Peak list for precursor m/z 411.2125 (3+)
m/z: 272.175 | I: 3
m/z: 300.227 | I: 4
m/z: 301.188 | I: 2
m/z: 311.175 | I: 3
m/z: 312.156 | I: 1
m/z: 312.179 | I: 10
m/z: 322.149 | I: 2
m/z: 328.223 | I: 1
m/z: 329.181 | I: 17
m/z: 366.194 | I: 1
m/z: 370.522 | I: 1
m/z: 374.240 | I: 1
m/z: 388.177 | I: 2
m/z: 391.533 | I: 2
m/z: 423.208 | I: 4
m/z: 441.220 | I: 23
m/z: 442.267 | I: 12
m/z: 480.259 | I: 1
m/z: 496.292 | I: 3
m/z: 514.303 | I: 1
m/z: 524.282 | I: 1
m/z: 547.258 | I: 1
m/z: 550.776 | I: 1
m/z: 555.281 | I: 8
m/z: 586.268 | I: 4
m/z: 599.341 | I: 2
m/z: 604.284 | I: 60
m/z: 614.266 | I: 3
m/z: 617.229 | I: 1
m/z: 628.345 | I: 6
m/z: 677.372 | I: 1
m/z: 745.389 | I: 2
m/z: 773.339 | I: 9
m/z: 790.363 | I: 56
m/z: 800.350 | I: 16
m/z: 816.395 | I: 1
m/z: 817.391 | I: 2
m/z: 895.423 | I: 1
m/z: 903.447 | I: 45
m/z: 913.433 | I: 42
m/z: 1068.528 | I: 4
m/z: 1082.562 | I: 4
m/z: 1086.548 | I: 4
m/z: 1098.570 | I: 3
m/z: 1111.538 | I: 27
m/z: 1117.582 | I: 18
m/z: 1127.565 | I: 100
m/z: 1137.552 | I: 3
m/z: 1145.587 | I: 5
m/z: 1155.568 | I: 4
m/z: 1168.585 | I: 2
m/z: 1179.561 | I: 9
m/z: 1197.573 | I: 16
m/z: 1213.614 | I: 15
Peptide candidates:
- NK(+86.04)IWYEHR (highly likely, 90%)
Mods: hydroxyisobutyrylation on K2
Chemical formula: C57H82N16O15
Monoisotopic mass: 1230.6146 Da
Protein match: Isocitrate dehydrogenase [NADP], mitochondrial (Idh2, P54071)
Protein's organism: Mus musculus
Stretches of unproven order: H7-R8
Assignments:
m/z: 272.175 | I: 3 | label: n/a
m/z: 300.227 | I: 4 | label: internal-K(+86.04)I-CO
m/z: 301.188 | I: 2 | label: a(2)
m/z: 311.175 | I: 3 | label: b(2)-H2O
m/z: 312.156 | I: 1 | label: b(2)-NH3
m/z: 312.179 | I: 10 | label: y(2)
m/z: 322.149 | I: 2 | label: n/a
m/z: 328.223 | I: 1 | label: internal-K(+86.04)I
m/z: 329.181 | I: 17 | label: b(2)
m/z: 366.194 | I: 1 | label: n/a
m/z: 370.522 | I: 1 | label: n/a
m/z: 374.240 | I: 1 | label: n/a
m/z: 388.177 | I: 2 | label: n/a
m/z: 391.533 | I: 2 | label: n/a
m/z: 423.208 | I: 4 | label: y(3)-H2O
m/z: 441.220 | I: 23 | label: y(3)
m/z: 442.267 | I: 12 | label: b(3)
m/z: 480.259 | I: 1 | label: n/a
m/z: 496.292 | I: 3 | label: n/a
m/z: 514.303 | I: 1 | label: internal-K(+86.04)IW
m/z: 524.282 | I: 1 | label: n/a
m/z: 547.258 | I: 1 | label: n/a
m/z: 550.776 | I: 1 | label: y(7)-NH3++
m/z: 555.281 | I: 8 | label: n/a
m/z: 586.268 | I: 4 | label: y(4)-H2O
m/z: 599.341 | I: 2 | label: n/a
m/z: 604.284 | I: 60 | label: y(4)
m/z: 614.266 | I: 3 | label: n/a
m/z: 617.229 | I: 1 | label: n/a
m/z: 628.345 | I: 6 | label: b(4)
m/z: 677.372 | I: 1 | label: n/a
m/z: 745.389 | I: 2 | label: n/a
m/z: 773.339 | I: 9 | label: y(5)-NH3
m/z: 790.363 | I: 56 | label: y(5)
m/z: 800.350 | I: 16 | label: n/a
m/z: 816.395 | I: 1 | label: n/a
m/z: 817.391 | I: 2 | label: n/a
m/z: 895.423 | I: 1 | label: n/a
m/z: 903.447 | I: 45 | label: y(6)
m/z: 913.433 | I: 42 | label: n/a
m/z: 1068.528 | I: 4 | label: n/a
m/z: 1082.562 | I: 4 | label: n/a
m/z: 1086.548 | I: 4 | label: n/a
m/z: 1098.570 | I: 3 | label: n/a
m/z: 1111.538 | I: 27 | label: n/a
m/z: 1117.582 | I: 18 | label: y(7)
m/z: 1127.565 | I: 100 | label: n/a
m/z: 1137.552 | I: 3 | label: n/a
m/z: 1145.587 | I: 5 | label: n/a
m/z: 1155.568 | I: 4 | label: n/a
m/z: 1168.585 | I: 2 | label: n/a
m/z: 1179.561 | I: 9 | label: n/a
m/z: 1197.573 | I: 16 | label: n/a
m/z: 1213.614 | I: 15 | label: n/a

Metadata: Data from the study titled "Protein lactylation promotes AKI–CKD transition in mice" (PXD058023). Sample source (organism): Mus musculus. Conditions of this sample: material: kidney. Protease used: trypsin. Analysis was carried out on timsTOF Pro. Note that fragments of known charge are reported as if singly charged.